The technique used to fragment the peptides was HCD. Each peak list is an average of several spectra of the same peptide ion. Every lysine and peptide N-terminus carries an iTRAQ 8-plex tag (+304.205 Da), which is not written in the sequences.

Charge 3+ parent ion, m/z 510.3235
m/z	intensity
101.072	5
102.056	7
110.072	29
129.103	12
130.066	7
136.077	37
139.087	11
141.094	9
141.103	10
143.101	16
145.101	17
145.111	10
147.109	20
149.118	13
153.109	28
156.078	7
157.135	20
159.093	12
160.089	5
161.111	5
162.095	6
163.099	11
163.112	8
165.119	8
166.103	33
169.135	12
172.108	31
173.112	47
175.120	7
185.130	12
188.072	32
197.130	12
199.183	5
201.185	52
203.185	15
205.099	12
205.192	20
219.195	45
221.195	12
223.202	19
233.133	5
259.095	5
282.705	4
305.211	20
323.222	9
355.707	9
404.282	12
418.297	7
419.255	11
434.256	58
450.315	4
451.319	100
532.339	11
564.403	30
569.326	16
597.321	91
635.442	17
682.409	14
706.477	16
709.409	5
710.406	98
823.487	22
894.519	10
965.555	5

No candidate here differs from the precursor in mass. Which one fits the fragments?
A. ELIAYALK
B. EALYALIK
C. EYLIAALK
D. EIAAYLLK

C, namely EYLIAALK. Series b and y, matched ions: 7 for A, 5 for B, 11 for C and 5 for D.

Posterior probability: 99%
Fragment ions: 451.319: y1+ | 564.403: y2+ | 282.705: y2++ | 635.442: y3+ | 706.477: y4+ | 434.256: b1+ | 597.321: b2+ | 710.406: b3+ | 823.487: b4+ | 894.519: b5+ | 965.555: b6+ | 569.326: a2+ | 682.409: a3+ | 157.135: IA-CO internal | 185.130: IA internal | 102.056: Imm-E | 136.077: Imm-Y | 305.211: cleaved tag